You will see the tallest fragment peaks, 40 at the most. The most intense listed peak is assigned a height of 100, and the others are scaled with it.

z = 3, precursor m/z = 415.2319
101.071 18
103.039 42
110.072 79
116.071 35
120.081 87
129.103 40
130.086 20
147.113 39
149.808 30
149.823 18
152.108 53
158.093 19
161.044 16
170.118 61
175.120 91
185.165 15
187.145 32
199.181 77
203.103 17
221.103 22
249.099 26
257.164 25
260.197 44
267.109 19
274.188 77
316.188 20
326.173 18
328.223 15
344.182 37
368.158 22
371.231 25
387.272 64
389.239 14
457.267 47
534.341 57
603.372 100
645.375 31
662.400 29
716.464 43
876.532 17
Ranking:
* TEHK[hydroxyisobutyryl]QFLVR (confidence 90%)
Mods: hydroxyisobutyrylation on K4; Elemental formula: C56H90N16O16; Monoisotopic mass: 1242.6721 Da; Precursor mass error: +1.4 ppm; Cleavages seen: 6 of 8; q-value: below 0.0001; Organism: Mus musculus
Assignments: 101.07 -> immonium Q; 110.07 -> immonium H; 120.08 -> immonium F; 158.09 -> y(1)-NH3; 175.12 -> y(1); 203.10 -> a(2); 257.16 -> y(2)-NH3; 274.19 -> y(2); 368.16 -> b(3); 387.27 -> y(3); 534.34 -> y(4); 645.38 -> y(5)-NH3; 662.40 -> y(5); 876.53 -> y(6)

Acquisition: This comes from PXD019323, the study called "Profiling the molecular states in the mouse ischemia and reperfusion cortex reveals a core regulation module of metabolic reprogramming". The sample was taken from Mus musculus. The proteins underwent trypsin digestion. Acquisition details: instrument Q Exactive Plus, fragmentation HCD.